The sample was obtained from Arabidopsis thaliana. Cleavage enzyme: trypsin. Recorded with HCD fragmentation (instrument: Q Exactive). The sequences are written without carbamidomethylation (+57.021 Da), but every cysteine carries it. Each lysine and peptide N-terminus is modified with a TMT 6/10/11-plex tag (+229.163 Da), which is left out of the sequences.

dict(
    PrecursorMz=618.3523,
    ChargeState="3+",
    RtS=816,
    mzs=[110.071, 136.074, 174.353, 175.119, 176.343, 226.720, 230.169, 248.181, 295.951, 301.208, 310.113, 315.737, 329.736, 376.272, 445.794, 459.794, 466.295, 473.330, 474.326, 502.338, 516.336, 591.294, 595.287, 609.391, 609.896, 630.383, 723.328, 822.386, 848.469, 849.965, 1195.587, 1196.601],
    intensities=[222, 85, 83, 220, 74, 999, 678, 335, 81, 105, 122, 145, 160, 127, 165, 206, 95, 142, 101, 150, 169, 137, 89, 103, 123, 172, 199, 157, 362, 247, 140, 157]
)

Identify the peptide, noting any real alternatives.
AKPYLVESTSGSR - 0.99

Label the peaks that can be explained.
136.074 → imm(Y)
175.119 → y1
230.169 → whole tag
301.208 → b1
329.736 → b2++
459.794 → b4++
516.336 → b5++
630.383 → b7++
723.328 → y7
822.386 → y8
1195.587 → y11
1196.601 → y11 M+1

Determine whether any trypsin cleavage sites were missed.
It has none.

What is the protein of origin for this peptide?
Prohibitin-6, mitochondrial (PHB6, Q9SIL6), residues 78 to 90 (not unique: other genes encoding it, 1).

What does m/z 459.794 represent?
Assignment for m/z 459.794: b4++, i.e. the first 4 residues (AKPY), charge 2+.